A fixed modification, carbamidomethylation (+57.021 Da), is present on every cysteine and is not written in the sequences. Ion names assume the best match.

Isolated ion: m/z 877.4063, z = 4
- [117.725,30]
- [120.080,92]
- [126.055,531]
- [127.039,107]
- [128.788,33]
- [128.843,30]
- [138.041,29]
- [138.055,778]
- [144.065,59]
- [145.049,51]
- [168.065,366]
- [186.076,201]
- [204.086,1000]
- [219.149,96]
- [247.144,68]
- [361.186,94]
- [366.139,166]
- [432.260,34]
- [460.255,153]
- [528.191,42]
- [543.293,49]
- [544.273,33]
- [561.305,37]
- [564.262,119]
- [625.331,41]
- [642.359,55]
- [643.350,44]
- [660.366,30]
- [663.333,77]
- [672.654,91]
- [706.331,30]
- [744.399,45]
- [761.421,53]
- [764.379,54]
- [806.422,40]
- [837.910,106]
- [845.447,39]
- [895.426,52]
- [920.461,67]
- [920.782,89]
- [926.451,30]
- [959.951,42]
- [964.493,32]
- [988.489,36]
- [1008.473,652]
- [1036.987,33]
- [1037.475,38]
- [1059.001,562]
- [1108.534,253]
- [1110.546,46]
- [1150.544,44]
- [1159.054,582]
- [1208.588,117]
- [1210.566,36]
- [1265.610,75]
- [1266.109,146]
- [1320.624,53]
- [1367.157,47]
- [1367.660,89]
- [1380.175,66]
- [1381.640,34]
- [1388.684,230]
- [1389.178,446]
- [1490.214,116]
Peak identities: y7 = 806.422 | y14^2+ = 837.910 | y15^2+ = 895.426 | y16^2+ = 959.951 | y17^2+ = 1008.473 | y17^3+ = 672.654 | y18^2+ = 1059.001 | y18^3+ = 706.331 | y19^2+ = 1108.534 | y20^2+ = 1159.054 | y21^2+ = 1208.588 | y22^2+ = 1265.610 | b2 = 247.144 | b3 = 361.186 | b4 = 460.255 | b5 = 561.305 | b6 = 660.366 | b7 = 761.421 | y20-NH3^2+ = 1150.544 | b5-H2O = 543.293 | b5-NH3 = 544.273 | b6-H2O = 642.359 | b6-NH3 = 643.350 | b7-NH3 = 744.399 | a2 = 219.149 | a4 = 432.260 | HexNAc fragment oxonium = 138.055 | HexNAc fragment oxonium = 144.065 | HexNAc-2H2O oxonium = 168.065 | HexNAc-H2O oxonium = 186.076 | HexNAc oxonium = 204.086 | HexHexNAc oxonium = 366.139 | Hex2HexNAc oxonium = 528.191 | Y0^2+ = 1388.684 | Y1^2+ = 1490.214 | imm F = 120.080 | y22^2+ M+1 = 1266.109 | Y0^2+ M+1 = 1389.178
Matches:
1) FVNVTVTPEDQCRPNNVCTGVLTR plus an N-glycan of composition HexNAc2Hex2 (+730.264 Da), site not determined (fairly confident)
Measured neutral mass: 3505.596 Da

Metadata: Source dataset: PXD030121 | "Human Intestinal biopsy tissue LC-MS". Material from Homo sapiens was analysed. Sample conditions: material: colon biopsy tissue; clinical group: severe ulcerative colitis; treatment: none (no infliximab history). The peptides come from proteins digested with trypsin. Mass spectrometer Orbitrap Exploris 480, fragmentation HCD.